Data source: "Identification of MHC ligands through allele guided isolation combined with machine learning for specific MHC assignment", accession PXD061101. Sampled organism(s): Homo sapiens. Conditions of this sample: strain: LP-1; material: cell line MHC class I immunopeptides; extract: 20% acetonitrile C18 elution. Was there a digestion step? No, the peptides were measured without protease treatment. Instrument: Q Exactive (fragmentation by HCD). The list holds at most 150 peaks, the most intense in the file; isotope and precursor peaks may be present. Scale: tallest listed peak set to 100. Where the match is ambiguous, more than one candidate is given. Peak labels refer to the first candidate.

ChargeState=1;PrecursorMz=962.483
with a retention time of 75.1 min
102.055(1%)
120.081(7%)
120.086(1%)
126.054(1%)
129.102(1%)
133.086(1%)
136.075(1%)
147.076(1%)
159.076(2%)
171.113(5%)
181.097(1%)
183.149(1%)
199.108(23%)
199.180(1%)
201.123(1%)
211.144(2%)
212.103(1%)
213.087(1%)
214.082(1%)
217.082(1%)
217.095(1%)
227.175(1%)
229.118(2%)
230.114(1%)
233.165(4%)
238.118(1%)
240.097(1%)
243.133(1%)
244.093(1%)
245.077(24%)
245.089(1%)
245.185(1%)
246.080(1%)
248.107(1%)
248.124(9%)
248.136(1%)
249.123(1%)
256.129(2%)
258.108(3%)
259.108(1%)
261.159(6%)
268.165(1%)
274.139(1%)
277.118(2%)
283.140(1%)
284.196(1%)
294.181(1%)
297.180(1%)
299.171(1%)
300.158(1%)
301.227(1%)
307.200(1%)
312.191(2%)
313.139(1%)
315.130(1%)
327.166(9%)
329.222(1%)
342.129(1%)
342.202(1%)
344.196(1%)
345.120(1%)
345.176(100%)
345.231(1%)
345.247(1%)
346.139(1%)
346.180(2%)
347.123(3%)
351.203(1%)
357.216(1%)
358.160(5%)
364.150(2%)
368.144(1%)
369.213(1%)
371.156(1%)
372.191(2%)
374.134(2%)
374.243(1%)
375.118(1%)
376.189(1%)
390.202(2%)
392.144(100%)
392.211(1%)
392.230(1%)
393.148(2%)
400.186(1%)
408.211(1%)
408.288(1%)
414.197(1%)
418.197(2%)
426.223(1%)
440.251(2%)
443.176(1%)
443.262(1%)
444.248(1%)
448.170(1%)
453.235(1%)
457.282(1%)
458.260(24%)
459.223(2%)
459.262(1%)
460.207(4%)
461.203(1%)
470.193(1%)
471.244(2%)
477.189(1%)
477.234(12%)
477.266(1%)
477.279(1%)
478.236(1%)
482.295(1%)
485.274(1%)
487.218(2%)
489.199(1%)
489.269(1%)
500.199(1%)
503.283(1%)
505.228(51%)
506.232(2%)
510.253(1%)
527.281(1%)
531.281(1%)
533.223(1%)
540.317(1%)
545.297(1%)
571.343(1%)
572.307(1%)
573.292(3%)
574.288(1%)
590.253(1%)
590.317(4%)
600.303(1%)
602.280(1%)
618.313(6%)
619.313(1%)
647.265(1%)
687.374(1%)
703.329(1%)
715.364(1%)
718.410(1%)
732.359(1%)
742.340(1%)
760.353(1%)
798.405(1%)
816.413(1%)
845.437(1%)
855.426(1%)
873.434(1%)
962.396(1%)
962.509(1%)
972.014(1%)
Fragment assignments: 147.076 is y2, 248.124 is y3, 345.176 is y4, 458.260 is y5, 571.343 is y6, 718.410 is y7, 245.077 is b2, 392.144 is b3, 505.228 is b4, 618.313 is b5, 715.364 is b6, 816.413 is b7, 873.434 is b8, 230.114 is y3-H2O, 327.166 is y4-H2O, 440.251 is y5-H2O, 487.218 is b4-H2O, 600.303 is b5-H2O, 798.405 is b7-H2O, 855.426 is b8-H2O, 217.082 is a2, 364.150 is a3, 477.234 is a4, 590.317 is a5, 687.374 is a6, 845.437 is a8, 159.076 is internal-TG, 171.113 is internal-PT-CO, 181.097 is internal-PT-H2O, 183.149 is internal-LP-CO, 199.108 is internal-PT, 199.180 is internal-IL-CO, 211.144 is internal-LP, 227.175 is internal-IL, 233.165 is internal-FI-CO, 238.118 is internal-PTG-H2O, 249.123 is internal-EF-CO, 256.129 is internal-PTG, 259.108 is internal-EF-H2O, 261.159 is internal-FI, 277.118 is internal-EF, 294.181 is internal-LPT-H2O, 312.191 is internal-LPT, 369.213 is internal-LPTG, 372.191 is internal-EFI-H2O, 374.243 is internal-FIL, 390.202 is internal-EFI, 503.283 is internal-EFIL, 102.055 is Imm-E, 120.081 is Imm-F, 246.080 is b2 iso1, 393.148 is b3 iso1, 459.262 is y5 iso1, 478.236 is a4 iso1, 506.232 is b4 iso1, 619.313 is b5 iso1
Possible sequences:
1) DEFILPTGA (almost certain)
Mods: none; Elemental formula: C44H67N9O15; Calculated monoisotopic mass: 961.4757 Da; Cleavages seen: 7 of 8; Order not fixed by the main ion series: D1-E2